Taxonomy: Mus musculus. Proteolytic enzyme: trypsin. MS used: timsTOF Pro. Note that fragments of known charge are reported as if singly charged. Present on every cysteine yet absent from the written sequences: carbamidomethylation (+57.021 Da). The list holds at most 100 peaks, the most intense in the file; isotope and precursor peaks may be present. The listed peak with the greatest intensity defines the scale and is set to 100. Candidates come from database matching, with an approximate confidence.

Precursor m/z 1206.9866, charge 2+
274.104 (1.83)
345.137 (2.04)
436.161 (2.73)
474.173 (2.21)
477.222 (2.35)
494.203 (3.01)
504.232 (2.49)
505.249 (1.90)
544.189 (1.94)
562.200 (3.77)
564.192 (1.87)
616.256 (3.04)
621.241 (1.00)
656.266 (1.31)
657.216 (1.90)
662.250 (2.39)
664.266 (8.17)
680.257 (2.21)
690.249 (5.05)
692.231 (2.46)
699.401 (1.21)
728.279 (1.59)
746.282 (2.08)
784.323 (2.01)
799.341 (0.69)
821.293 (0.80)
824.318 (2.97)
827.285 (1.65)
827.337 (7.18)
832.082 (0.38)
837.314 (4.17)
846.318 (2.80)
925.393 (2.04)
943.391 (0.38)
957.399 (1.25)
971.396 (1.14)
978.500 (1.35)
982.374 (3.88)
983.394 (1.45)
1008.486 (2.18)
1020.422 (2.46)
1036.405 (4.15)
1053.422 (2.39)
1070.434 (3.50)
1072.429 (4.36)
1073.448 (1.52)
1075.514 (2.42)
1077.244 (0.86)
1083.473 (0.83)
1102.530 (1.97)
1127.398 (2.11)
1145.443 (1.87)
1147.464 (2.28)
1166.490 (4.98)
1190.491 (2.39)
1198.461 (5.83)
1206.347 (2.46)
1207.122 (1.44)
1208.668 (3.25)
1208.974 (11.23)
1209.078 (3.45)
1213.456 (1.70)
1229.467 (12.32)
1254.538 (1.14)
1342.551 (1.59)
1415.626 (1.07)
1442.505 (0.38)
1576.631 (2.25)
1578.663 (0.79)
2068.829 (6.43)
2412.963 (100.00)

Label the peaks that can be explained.
274.104 [b3]; 345.137 [b4]; 436.161 [int CQF]; 504.232 [y4]; 544.189 [b6-H2O]; 562.200 [b6]; 662.250 [a7]; 664.266 [y5]; 690.249 [b7]; 827.337 [y6]; 837.314 [b8]; 982.374 [b9-H2O]; 1053.422 [b10-H2O]; 1070.434 [y17++]; 1147.464 [y19-H2O++]; 1166.490 [b11-H2O]; 1198.461 [parent-NH3++]; 1229.467 [y9]; 1342.551 [y10]; 1576.631 [y12]; 2068.829 [y16]; 2412.963 [parent]

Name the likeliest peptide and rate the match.
TDGAGCQFYAICNQYCDVDR, probability 0.99